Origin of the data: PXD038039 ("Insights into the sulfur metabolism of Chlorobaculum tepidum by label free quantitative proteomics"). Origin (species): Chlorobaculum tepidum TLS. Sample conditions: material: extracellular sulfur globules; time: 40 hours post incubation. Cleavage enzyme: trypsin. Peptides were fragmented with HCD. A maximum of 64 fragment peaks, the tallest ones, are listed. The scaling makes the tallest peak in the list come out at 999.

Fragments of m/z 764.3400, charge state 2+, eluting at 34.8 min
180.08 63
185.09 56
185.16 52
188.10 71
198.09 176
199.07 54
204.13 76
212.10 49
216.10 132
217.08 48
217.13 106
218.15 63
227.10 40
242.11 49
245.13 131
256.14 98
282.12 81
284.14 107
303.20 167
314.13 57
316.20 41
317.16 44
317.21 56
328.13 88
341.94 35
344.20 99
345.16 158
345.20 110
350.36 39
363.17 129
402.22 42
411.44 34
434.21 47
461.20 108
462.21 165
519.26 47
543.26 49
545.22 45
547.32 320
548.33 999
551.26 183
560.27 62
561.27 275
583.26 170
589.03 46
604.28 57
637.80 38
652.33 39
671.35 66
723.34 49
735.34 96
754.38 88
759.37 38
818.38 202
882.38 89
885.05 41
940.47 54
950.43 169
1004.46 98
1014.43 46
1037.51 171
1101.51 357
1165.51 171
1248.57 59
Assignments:
188.10: a2
198.09: b2-H2O
199.07: b2-NH3
216.10: b2
218.15: y2
345.16: b3-H2O
363.17: b3
551.26: y9-CH4SO++
583.26: y9++
604.28: y5-NH3
671.35: y6-CH4SO
735.34: y6
818.38: y7-CH4SO
882.38: y7
1004.46: y8-CH4SO
1101.51: y9-CH4SO
1165.51: y9
Proposed peptide: QSFPWM[+15.9949]NQM[+15.9949]QAK 90%
Mods: oxidation on M6 and oxidation on M9
Elemental formula: C66H98N18O20S2
Error: +0.5 ppm
Source protein: Thiol:disulfide interchange protein DsbE, putative (CT1072, Q8KDH8)
Residues: 71-82
Species: Chlorobaculum tepidum
Precursor neutral mass: 1526.665 Da